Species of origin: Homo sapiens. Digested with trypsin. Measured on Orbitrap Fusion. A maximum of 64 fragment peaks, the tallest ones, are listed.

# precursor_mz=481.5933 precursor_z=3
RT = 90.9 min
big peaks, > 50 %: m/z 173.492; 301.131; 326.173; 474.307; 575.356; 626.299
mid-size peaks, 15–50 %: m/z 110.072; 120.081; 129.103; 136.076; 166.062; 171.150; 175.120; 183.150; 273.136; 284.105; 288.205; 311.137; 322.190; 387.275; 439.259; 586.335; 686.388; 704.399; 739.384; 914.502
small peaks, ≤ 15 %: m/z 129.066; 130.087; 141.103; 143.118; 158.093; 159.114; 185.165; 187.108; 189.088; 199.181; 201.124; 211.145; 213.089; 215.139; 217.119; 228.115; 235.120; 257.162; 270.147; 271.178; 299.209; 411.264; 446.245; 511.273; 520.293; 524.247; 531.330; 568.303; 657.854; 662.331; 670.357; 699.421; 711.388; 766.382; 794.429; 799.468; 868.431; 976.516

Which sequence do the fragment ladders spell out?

The precursor ion (m/z 481.5933, charge 3+) has a neutral mass of 1441.758 Da.

Here is the y series, read from the C-terminus and starting from water plus a proton (19.018):
y1 175.120: +156.102 = R
y2 288.205: +113.085 = L/I
y3 387.275: +99.070 = V
y4 474.307: +87.032 = S
y5 575.356: +101.049 = T
y6 704.399: +129.043 = E
The whole peptide (MH+) lies 738.37 above the last y ion, matching a stretch that the mass alone does not identify

b series (read from the N-terminus; start 1.007, a proton):
b2 301.131: +300.124 = a gap that fits H + Y, or N + W (order open)
b4 511.273: +210.142 = a gap that fits L/I + P (order open)
b5 626.299: +115.026 = D
b6 739.384: +113.085 = L/I
b7 868.431: +129.047 = E

Together the steps give [300.124][210.142]DLETSVLR, with each open stretch written as its mass. Read L as L or I.

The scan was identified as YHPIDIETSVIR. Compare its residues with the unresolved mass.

YH weighs 300.122, for the gap of 300.124.
PI weighs 210.137, for the gap of 210.142.
Total: 1441.757 Da calculated, 1441.758 Da from the precursor.

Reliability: very strong
Fragment matches: 110.072 [H immonium] | 136.076 [Y immonium] | 158.093 [y1-NH3] | 159.114 [internal SV-CO] | 175.120 [y1] | 183.150 [internal PI-CO] | 187.108 [internal SV] | 189.088 [internal TS] | 211.145 [internal PI] | 235.120 [internal HP] | 271.178 [y2-NH3] | 273.136 [a2] | 288.205 [y2] | 301.131 [b2] | 326.173 [internal PID] | 387.275 [y3] | 439.259 [internal PIDI] | 474.307 [y4] | 511.273 [b4] | 568.303 [internal PIDIE] | 575.356 [y5] | 626.299 [b5] | 686.388 [y6-H2O] | 704.399 [y6] | 711.388 [a6] | 739.384 [b6] | 799.468 [y7-H2O] | 868.431 [b7] | 914.502 [y8-H2O]